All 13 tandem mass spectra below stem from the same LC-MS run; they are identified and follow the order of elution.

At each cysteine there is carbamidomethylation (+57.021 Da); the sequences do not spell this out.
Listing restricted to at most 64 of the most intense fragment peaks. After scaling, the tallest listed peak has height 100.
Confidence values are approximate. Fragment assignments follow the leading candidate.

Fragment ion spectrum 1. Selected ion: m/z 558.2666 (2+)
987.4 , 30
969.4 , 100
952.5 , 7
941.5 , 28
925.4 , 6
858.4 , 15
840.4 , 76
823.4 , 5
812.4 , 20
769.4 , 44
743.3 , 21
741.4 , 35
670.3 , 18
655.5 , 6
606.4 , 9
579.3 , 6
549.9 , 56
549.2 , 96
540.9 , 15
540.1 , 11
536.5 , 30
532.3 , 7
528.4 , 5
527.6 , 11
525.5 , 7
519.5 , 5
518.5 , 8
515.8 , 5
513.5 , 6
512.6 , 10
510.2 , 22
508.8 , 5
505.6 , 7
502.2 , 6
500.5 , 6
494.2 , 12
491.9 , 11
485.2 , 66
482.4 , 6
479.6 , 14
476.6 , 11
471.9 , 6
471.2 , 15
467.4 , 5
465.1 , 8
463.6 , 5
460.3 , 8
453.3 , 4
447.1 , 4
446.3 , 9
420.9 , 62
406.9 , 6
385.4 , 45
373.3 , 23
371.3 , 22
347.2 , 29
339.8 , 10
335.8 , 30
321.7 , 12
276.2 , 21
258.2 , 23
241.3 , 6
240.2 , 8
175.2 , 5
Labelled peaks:
  276.2 y2 +EK
  347.2 y3 +A
  446.3 y4 +V
  606.4 y5 +C
  743.3 y6 +H
  858.4 y7 +D
  258.2 b2 +TR
  373.3 b3 +D
  510.2 b4 +H
  670.3 b5 +C
  335.8 b5 2+
  769.4 b6 +V
  385.4 b6 2+
  840.4 b7 +A
  969.4 b8 +E
  485.2 b8 2+
  240.2 b2-H2O
  823.4 b7-NH3
  952.5 b8-NH3
  812.4 a7
  941.5 a8
  420.9 b7 2+ or y7-H2O 2+
  549.2 precursor-H2O 2+
Best hit: TRDHCVAEK, probability 0.99
Formula: C44H74N16O16S
Organism: Pogona vitticeps

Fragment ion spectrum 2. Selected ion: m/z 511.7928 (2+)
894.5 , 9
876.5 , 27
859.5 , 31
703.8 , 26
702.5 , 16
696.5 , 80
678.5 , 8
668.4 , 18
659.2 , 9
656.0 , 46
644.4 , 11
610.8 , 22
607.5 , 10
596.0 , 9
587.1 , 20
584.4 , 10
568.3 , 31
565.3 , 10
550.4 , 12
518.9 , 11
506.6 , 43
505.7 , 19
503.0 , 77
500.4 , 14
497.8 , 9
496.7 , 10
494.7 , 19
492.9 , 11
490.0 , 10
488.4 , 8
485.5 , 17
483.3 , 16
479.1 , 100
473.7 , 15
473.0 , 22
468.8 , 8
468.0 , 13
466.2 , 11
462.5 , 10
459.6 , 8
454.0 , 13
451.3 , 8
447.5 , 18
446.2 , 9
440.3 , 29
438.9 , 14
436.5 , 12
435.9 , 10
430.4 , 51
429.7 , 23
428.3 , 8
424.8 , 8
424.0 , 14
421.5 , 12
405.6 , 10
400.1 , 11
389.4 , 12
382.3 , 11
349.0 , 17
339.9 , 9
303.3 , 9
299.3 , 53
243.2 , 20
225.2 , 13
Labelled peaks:
  303.3 y3 +GVK
  440.3 y4 +H
  568.3 y5 +K
  696.5 y6 +K
  349.0 y6 2+
  859.5 y7 +Y
  430.4 y7 2+
  876.5 b7
  565.3 b4-H2O
  299.3 a2
  503.0 precursor-H2O 2+
Best hit: YYKKHGVK, probability 0.99
Formula: C49H75N13O11
Organism: Pogona vitticeps

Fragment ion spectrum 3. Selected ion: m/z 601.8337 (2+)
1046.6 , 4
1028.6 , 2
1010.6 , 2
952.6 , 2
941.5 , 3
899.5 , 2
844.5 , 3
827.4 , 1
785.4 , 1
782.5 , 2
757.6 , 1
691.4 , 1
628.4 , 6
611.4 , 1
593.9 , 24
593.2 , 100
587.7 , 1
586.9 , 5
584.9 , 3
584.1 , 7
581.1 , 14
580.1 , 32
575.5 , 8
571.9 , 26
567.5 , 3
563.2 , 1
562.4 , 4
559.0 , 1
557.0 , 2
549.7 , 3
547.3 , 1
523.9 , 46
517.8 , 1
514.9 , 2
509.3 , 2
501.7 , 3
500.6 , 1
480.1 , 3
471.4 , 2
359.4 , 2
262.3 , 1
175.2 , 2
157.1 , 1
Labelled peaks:
  628.4 y5
  844.5 y7 +SE
  575.5 b5
  941.5 b8 +PIR
  514.9 b9 2+ +S
  593.2 precursor-H2O 2+
Best hit: TTRSEPIRSR, probability 0.99
Formula: C48H87N19O17
Organism: Pogona vitticeps

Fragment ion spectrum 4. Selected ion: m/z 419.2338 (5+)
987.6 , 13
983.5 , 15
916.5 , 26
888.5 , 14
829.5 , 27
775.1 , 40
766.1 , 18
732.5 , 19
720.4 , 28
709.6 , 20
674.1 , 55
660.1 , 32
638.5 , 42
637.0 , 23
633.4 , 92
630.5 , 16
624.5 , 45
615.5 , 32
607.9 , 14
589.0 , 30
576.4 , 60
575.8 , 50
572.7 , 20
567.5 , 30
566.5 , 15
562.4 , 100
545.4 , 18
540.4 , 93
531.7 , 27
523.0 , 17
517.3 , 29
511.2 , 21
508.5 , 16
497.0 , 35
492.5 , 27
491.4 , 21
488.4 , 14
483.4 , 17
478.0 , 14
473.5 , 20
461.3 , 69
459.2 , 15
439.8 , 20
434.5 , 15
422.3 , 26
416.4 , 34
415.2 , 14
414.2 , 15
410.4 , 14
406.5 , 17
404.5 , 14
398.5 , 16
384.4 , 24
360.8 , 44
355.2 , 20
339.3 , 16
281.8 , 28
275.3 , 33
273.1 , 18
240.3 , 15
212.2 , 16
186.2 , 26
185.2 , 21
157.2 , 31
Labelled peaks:
  275.3 y2 +KK
  461.3 y4 +GE
  562.4 y5 +T
  281.8 y5 2+
  633.4 y6 +A
  732.5 y7 +V
  829.5 y8 +P
  983.5 y10 +PG
  492.5 y10 2+
  775.1 y15 2+
  517.3 y15 3+
  185.2 b2 +IA
  157.2 a2
  766.1 b16 2+ or y15-H2O 2+
Best hit: IASSGKPEKPNPGPVATGEKK, probability 0.99
Formula: C91H154N26O30
Organism: Pogona vitticeps

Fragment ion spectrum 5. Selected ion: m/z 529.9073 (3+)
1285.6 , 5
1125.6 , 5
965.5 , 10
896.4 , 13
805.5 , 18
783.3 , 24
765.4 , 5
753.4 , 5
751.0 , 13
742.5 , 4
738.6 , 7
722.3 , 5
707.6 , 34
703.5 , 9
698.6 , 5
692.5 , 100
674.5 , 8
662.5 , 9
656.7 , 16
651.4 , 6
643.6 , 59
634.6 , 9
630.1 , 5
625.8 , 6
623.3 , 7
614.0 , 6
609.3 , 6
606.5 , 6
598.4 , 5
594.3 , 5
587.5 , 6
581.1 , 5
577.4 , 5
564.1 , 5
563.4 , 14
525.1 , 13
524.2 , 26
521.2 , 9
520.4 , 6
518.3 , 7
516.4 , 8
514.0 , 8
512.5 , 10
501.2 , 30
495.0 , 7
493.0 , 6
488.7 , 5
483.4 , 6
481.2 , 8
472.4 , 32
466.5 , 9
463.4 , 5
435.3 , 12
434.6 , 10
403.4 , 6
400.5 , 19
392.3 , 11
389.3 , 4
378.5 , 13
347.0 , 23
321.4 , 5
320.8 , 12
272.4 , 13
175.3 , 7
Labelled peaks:
  272.4 y2 +PR
  400.5 y3 +K
  692.5 y5 +YE
  347.0 y5 2+
  805.5 y6 +I
  403.4 y6 2+
  965.5 y7 +C
  483.4 y7 2+
  1125.6 y8 +C
  563.4 y8 2+
  1285.6 y9 +C
  643.6 y9 2+
  751.0 y11 2+ +SK
  501.2 y11 3+
  463.4 b4
  623.3 b5 +C
  783.3 b6 +C
  392.3 b6 2+
  896.4 b7 +I
  674.5 y5-H2O
  765.4 b6-H2O
  521.2 b8-H2O 2+
  435.3 a4
  707.6 y10 2+ or b11 2+
  524.2 precursor-H2O 3+
Best hit: SSKCCCIYEKPR, probability 0.99
Formula: C64H106N20O21S3
Organism: Pogona vitticeps

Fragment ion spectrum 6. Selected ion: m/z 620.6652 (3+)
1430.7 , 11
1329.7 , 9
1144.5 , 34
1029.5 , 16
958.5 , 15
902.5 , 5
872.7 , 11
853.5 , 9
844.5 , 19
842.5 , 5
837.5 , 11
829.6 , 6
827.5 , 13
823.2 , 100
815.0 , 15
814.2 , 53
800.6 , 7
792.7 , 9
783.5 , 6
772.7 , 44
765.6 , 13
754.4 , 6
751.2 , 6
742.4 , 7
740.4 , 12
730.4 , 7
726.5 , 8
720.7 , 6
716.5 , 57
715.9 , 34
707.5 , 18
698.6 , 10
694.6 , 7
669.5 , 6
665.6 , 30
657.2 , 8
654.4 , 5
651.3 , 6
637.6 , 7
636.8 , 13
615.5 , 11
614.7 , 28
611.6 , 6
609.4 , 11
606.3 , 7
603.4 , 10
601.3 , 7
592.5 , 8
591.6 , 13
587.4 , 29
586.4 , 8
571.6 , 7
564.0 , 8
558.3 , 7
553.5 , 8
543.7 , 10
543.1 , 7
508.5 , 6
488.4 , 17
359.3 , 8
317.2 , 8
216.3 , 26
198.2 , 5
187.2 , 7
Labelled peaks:
  359.3 y3 +IAR
  488.4 y4 +E
  587.4 y5 +V
  844.5 y7 +QE
  958.5 y8 +N
  1029.5 y9 +A
  1144.5 y10 +D
  636.8 y11 2+ +K
  1329.7 y12 +G
  665.6 y12 2+
  1430.7 y13 +T
  715.9 y13 2+
  772.7 y14 2+ +I
  823.2 y15 2+ +T
  216.3 b2 +SK
  317.2 b3 +T
  902.5 b9
  827.5 y7-NH3
  814.2 y15-H2O 2+
  198.2 b2-H2O
  742.4 b14-H2O 2+
  716.5 y6 or b7
  614.7 precursor-H2O 3+
Best hit: SKTITGKDANQEVEIAR, probability 0.99
Formula: C77H134N24O29
Organism: Pogona vitticeps

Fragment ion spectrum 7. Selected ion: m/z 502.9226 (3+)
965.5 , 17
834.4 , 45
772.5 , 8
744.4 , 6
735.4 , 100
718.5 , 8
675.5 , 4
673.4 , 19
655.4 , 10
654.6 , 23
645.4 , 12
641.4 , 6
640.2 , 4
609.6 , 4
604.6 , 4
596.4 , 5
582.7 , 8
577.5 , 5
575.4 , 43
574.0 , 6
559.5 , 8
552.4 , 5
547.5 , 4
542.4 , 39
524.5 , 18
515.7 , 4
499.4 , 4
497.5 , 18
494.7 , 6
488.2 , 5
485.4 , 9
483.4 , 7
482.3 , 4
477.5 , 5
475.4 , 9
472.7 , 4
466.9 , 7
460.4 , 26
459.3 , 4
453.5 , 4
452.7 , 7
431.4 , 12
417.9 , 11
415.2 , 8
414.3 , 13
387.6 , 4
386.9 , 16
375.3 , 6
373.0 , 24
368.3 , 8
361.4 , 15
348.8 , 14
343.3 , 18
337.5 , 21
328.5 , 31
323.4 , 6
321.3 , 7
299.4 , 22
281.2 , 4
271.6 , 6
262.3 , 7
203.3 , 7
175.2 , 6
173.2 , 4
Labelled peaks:
  175.2 y1 +R
  262.3 y2 +S
  361.4 y3 +V
  460.4 y4 +V
  575.4 y5 +D
  735.4 y6 +C
  368.3 y6 2+
  834.4 y7 +V
  417.9 y7 2+
  965.5 y8 +M
  483.4 y8 2+
  547.5 y9 2+ +K
  582.7 y10 2+ +A
  414.3 b4
  542.4 b5 +K
  673.4 b6 +M
  337.5 b6 2+
  772.5 b7 +V
  386.9 b7 2+
  466.9 b8 2+ +C
  524.5 b9 2+ +D
  328.5 b6-H2O 2+
  343.3 b3 or y3-H2O
Best hit: RADAKMVCDVVSR, probability 0.99
Formula: C60H107N21O20S2
Organism: Pogona vitticeps

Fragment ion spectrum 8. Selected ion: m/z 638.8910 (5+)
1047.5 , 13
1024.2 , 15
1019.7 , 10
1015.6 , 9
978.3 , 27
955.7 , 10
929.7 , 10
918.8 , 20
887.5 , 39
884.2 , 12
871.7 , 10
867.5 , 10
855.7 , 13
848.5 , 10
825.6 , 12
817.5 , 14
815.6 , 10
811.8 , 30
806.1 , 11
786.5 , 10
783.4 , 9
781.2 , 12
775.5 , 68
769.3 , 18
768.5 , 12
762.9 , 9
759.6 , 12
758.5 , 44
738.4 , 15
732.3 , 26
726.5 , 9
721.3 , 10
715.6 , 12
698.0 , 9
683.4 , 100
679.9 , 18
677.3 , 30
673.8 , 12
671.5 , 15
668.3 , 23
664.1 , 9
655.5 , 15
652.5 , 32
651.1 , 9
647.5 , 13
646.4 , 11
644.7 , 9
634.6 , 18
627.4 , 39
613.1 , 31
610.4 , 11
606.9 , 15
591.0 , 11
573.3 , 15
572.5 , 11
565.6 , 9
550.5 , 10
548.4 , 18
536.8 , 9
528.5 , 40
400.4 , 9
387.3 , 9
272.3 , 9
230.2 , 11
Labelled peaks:
  272.3 y2 +PR
  400.4 y3 +Q
  528.5 y4 +Q
  627.4 y5 +V
  758.5 y6 +M
  887.5 y7 +E
  1047.5 y8 +C
  591.0 b10 2+
  655.5 b11 2+ +E
  825.6 b14 2+ +KPD
  918.8 b16 2+ +EG
  613.1 b16 3+
  1024.2 b18 2+ +PN
  683.4 b18 3+
  610.4 y5-NH3
  759.6 y6 isotope
Best hit: HCDARPLMQAEKPDEGPNPCEMVQQPR, probability 0.99
Formula: C130H208N42O44S4
Organism: Pogona vitticeps

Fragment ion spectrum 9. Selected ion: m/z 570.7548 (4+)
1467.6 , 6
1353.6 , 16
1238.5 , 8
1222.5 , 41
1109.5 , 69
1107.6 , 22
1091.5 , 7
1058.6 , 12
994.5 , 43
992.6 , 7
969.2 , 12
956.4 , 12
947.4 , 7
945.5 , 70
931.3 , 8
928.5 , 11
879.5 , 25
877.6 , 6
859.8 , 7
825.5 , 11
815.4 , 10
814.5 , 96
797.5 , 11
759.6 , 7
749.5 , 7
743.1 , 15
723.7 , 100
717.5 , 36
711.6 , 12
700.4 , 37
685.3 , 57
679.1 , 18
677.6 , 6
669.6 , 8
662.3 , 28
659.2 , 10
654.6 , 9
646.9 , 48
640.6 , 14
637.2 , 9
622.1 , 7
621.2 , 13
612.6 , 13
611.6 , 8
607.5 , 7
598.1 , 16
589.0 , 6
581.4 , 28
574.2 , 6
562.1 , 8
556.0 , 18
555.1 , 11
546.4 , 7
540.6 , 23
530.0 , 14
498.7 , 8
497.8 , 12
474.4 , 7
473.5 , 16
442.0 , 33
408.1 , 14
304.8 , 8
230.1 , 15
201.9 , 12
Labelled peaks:
  700.4 y5
  814.5 y6 +N
  945.5 y7 +M
  473.5 y7 2+
  1058.6 y8 +L
  530.0 y8 2+
  969.2 y15 2+
  1107.6 b9
  1222.5 b10 +D
  797.5 y6-NH3
  928.5 y7-NH3
  546.4 b5-H2O
  815.4 y6 isotope
Best hit: IDDGYRLCNDLMNCVHER, probability 0.90
Formula: C92H146N30O32S3
Organism: Pogona vitticeps

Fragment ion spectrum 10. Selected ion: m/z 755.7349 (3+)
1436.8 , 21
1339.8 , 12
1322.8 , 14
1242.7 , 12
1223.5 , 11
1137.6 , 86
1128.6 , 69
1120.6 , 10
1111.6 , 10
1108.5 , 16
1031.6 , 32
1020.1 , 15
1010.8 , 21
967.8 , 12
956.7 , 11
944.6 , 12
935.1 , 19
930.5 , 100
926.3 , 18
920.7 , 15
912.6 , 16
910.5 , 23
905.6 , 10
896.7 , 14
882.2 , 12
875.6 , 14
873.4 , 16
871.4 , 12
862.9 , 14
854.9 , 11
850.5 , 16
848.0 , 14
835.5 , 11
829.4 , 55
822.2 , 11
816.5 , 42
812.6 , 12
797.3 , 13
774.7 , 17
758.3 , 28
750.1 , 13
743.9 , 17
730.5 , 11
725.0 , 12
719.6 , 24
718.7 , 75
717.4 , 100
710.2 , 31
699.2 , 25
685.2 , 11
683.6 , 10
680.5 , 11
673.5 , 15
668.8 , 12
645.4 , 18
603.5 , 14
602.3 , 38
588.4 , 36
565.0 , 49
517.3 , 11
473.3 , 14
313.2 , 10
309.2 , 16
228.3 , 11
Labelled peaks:
  517.3 y4
  588.4 y5 +A
  717.4 y6 +E
  816.5 y7 +V
  930.5 y8 +N
  1031.6 y9 +T
  1128.6 y10 +P
  565.0 y10 2+
  1242.7 y11 +N
  1339.8 y12 +P
  1436.8 y13 +P
  718.7 y13 2+
  848.0 y15 2+ +EE
  228.3 b2 +VK
  829.4 b7
  1137.6 b10 +PPN
  1111.6 y10-NH3
  1120.6 b10-NH3
  912.6 y16-H2O 2+ or y8-H2O
  750.1 precursor-H2O 3+
Best hit: VKPVFEEPPNPTNVEATLQR, probability 0.99
Formula: C101H161N27O32
Organism: Pogona vitticeps

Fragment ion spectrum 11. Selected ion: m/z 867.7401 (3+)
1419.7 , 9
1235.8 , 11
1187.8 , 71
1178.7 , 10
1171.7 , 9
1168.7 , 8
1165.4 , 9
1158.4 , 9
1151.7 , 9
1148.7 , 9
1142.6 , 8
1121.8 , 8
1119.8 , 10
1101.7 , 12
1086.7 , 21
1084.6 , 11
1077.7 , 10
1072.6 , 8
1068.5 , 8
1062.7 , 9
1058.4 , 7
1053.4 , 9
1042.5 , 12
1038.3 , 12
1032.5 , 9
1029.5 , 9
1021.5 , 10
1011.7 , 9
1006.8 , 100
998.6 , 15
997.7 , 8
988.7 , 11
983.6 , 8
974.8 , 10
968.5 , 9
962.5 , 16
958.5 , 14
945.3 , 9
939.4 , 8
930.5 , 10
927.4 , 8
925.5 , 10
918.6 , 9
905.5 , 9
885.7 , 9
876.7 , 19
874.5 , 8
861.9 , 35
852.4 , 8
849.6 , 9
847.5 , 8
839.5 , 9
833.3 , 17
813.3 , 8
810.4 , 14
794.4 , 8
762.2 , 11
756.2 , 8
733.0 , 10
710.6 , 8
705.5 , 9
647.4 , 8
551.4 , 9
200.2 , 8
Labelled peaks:
  705.5 y5
  1101.7 y9
  551.4 y9 2+
  733.0 y12 2+ +YLS
  876.7 y15 2+ +STV
  1006.8 y17 2+ +PY
  1086.7 y18 2+ +C
  1187.8 y20 2+ +DS
  1038.3 b9
  997.7 y17-H2O 2+
  1077.7 y18-H2O 2+
  1178.7 y20-H2O 2+
  1021.5 b9-NH3
  200.2 a2
  833.3 b7-NH3 or y14 2+
  861.9 precursor-H2O 3+
Best hit: QVDSCPYSTVYLSPPSDTSWRR, probability 0.90
Formula: C113H169N31O38S
Organism: Pogona vitticeps

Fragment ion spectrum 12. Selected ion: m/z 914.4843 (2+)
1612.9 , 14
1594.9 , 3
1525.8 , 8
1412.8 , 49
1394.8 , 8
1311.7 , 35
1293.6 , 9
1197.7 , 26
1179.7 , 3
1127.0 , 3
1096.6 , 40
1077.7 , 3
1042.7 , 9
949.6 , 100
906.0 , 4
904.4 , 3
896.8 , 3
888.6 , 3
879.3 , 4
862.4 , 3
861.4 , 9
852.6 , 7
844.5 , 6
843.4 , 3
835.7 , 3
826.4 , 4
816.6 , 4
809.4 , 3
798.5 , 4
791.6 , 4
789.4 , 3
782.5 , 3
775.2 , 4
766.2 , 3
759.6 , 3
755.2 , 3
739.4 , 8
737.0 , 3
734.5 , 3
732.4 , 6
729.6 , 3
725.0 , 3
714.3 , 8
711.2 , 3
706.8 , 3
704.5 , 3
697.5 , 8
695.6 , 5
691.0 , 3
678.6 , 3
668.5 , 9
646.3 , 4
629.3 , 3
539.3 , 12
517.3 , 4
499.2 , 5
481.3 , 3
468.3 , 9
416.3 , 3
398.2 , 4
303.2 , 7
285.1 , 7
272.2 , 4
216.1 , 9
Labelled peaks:
  272.2 y2 +PR
  468.3 y4 +PV
  539.3 y5 +A
  668.5 y6 +E
  739.4 y7 +A
  852.6 y8 +L
  949.6 y9 +P
  1096.6 y10 +F
  1197.7 y11 +T
  1311.7 y12 +N
  1412.8 y13 +T
  1525.8 y14 +L
  1612.9 y15 +S
  216.1 b2 +SQ
  303.2 b3 +S
  416.3 b4 +L
  517.3 b5 +T
  732.4 b7 +NT
  1179.7 y11-H2O
  1293.6 y12-H2O
  1394.8 y13-H2O
  1594.9 y15-H2O
  285.1 b3-H2O
  398.2 b4-H2O
  499.2 b5-H2O
  714.3 b7-H2O
  861.4 b8-H2O
  704.5 a7
Best hit: SQSLTNTFPLAEAPVPR, probability 0.99
Formula: C81H130N22O26
Organism: Pogona vitticeps

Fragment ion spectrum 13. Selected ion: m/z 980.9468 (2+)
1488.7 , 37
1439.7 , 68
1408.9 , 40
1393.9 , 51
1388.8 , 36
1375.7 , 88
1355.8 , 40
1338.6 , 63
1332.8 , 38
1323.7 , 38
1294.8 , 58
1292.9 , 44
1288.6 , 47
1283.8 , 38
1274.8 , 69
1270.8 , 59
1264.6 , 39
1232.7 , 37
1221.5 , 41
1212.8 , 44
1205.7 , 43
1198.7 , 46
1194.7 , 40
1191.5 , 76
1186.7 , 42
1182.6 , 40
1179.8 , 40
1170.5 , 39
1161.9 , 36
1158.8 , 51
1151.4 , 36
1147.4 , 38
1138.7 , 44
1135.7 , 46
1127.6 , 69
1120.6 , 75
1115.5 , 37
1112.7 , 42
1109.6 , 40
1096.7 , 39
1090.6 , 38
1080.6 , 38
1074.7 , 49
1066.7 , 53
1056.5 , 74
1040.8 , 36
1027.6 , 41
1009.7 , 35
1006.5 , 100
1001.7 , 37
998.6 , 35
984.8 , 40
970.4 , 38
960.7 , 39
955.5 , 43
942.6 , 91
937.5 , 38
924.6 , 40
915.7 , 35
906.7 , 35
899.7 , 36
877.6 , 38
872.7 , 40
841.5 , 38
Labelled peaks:
  1006.5 y9
  1120.6 y10 +N
  1191.5 y11 +A
  1338.6 y12 +F
  1439.7 y13 +T
  841.5 b8
  955.5 b9 +N
Best hit: GFGFITFANPENASDAM[+15.9949]R, probability 0.90
Formula: C86H125N23O28S
Organism: Pogona vitticeps

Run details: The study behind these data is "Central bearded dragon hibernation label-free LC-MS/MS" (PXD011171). Taxon: Pogona vitticeps. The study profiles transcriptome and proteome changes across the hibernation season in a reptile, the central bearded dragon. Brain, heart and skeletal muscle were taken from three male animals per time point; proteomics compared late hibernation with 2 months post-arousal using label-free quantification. The protease used was trypsin. These spectra were measured on Orbitrap Fusion Lumos. MS2 resolution: low (0.5 m/z tolerance).